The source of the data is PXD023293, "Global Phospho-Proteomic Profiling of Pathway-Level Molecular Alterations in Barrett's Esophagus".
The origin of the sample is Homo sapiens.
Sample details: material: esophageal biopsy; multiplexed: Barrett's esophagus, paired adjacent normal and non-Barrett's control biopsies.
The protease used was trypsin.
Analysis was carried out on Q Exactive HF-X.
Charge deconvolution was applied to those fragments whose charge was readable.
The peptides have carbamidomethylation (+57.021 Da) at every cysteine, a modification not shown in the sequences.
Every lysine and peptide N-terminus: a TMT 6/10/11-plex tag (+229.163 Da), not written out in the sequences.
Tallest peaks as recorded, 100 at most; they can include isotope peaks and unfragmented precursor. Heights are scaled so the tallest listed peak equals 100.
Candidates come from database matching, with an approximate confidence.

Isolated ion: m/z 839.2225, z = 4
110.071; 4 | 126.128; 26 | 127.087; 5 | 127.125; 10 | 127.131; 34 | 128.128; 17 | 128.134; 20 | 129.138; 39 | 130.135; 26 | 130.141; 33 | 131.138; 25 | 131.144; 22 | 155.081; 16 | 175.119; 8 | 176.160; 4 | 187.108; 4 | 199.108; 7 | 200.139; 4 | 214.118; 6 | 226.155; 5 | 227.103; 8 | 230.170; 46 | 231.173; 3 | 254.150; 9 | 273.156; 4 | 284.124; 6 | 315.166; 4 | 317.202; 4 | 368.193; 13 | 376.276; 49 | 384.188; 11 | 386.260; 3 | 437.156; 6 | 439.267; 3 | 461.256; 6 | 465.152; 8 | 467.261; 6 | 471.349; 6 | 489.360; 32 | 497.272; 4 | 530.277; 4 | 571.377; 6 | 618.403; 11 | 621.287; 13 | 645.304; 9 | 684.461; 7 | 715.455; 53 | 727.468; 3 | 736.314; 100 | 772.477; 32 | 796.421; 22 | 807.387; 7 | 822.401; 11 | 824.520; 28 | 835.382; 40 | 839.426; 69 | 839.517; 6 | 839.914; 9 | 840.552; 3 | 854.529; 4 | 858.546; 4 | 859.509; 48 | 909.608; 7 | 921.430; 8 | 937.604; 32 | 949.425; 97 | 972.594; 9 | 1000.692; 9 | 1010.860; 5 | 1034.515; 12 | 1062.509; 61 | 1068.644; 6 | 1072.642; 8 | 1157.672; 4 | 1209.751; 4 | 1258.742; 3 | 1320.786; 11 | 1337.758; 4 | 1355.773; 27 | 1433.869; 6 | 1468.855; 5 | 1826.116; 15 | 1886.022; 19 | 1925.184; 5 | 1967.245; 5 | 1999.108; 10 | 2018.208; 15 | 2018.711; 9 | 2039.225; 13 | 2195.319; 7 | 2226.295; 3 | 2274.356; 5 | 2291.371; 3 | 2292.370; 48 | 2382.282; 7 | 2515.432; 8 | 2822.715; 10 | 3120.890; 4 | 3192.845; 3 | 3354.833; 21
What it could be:
1. SSGCDVNLPGVNVKLPTGQISGPEIK - 99%
PTMs: only the fixed ones | Calculated mass: 3352.8633 Da | Precursor error: -0.7 ppm | Bond coverage: 21 of 25 | Protein's organism: Homo sapiens | Residues whose order the peaks leave open: S2-G3, G10-V11, P16-T17, G18-Q19
Matched peaks:
| m/z | ion |
|---|---|
| 376.276 | y1 |
| 489.360 | y2 |
| 618.403 | y3 |
| 715.455 | y4 |
| 772.477 | y5 |
| 859.509 | y6 |
| 972.594 | y7 |
| 1157.672 | y9 |
| 1355.773 | y11 |
| 1468.855 | y12 |
| 1826.116 | y13 |
| 1925.184 | y14 |
| 2039.225 | y15 |
| 2195.319 | y17 |
| 2292.370 | y18 |
| 317.202 | b1 |
| 461.256 | b3 |
| 621.287 | b4 |
| 736.314 | b5 |
| 835.382 | b6 |
| 949.425 | b7 |
| 1062.509 | b8 |
| 1886.022 | b14 |
| 1999.108 | b15 |
| 2382.282 | b19 |
| 471.349 | y2-H2O |
| 1337.758 | y11-H2O |
| 2274.356 | y18-H2O |
| 807.387 | a6 |
| 921.430 | a7 |
| 1034.515 | a8 |
| 127.087 | internal PG-CO |
| 155.081 | internal PG |
| 199.108 | internal PT |
| 214.118 | internal VN |
| 227.103 | internal PE |
| 254.150 | internal PGV |
| 284.124 | internal GPE |
| 368.193 | internal PGVN |
| 384.188 | internal PTGQ |
| 467.261 | internal PGVNV |
| 497.272 | internal PTGQI |
| 571.377 | internal NVK |
| 684.461 | internal NVKL |
| 824.520 | internal PGVNVK |
| 230.170 | cleaved tag |
| 126.128 | tag reporter |
| 127.125 | tag reporter |
| 127.131 | tag reporter |
| 128.128 | tag reporter |
| 128.134 | tag reporter |
| 129.138 | tag reporter |
| 130.135 | tag reporter |
| 130.141 | tag reporter |
| 131.138 | tag reporter |
| 131.144 | tag reporter |
| 231.173 | cleaved tag isotope |